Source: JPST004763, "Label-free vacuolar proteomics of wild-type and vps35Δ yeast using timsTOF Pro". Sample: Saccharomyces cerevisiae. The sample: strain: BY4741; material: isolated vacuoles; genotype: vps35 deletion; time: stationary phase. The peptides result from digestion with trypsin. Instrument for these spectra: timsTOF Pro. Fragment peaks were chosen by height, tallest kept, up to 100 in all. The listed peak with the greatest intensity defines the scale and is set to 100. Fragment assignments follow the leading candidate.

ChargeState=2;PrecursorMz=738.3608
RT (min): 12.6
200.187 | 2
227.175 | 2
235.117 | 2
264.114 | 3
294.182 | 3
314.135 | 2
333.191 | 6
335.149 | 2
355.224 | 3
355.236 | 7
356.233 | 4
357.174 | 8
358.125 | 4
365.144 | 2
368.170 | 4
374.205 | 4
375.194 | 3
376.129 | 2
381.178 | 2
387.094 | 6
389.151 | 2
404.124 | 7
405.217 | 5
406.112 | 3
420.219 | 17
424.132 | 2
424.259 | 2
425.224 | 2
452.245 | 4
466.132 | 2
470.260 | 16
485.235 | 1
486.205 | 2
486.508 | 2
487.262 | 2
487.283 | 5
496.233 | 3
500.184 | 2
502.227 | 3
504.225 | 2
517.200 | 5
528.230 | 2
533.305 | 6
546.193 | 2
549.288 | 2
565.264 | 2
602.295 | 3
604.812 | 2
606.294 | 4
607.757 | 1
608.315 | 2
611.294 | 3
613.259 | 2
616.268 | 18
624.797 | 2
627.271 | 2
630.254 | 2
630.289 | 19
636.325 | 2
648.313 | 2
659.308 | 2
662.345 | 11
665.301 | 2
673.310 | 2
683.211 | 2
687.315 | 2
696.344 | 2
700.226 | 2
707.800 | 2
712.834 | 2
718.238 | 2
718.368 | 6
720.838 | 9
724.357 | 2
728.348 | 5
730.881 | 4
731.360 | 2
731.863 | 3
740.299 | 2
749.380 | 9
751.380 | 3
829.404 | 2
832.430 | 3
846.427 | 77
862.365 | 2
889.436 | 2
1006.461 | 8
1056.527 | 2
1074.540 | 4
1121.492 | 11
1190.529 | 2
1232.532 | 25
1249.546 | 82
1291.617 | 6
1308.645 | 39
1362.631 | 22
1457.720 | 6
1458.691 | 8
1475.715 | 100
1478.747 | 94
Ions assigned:
333.191,y3+ +SAR
420.219,y4+ +S
533.305,y5+ +L
662.345,y6+ +E
749.380,y7+ +S
375.194,y7++
846.427,y8+ +P
1006.461,y9+ +C[Carbamidomethyl]
1121.492,y10+ +D
1249.546,y11+ +Q
1362.631,y12+ +L
227.175,b2+ +LL
355.236,b3+ +Q
470.260,b4+ +D
630.289,b5+ +C[Carbamidomethyl]
731.360,y7-H2O+
829.404,y8-NH3+
1232.532,y11-NH3+
616.268,y11-H2O++
673.310,y12-NH3++
452.245,b4-H2O+
613.259,b5-NH3+
602.295,a5+
1475.715,parent+
314.135,internal PSE
357.174,internal LQD
404.124,internal QDC[Carbamidomethyl]
Peptide call: LLQDC[Carbamidomethyl]PSELSSAR, almost certain, 99%
PTMs: carbamidomethylation on C5
Mass error: -1.0 ppm
Intensity explained: 59%
Bond coverage: 10 of 12
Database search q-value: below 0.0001
Source protein: SAGA complex/NuA4 acetyltransferase complex subunit TRA1 (TRA1, P38811)
Residues: 332-344
Protein's organism: Saccharomyces cerevisiae
Order not shown by the fragments: S11-R13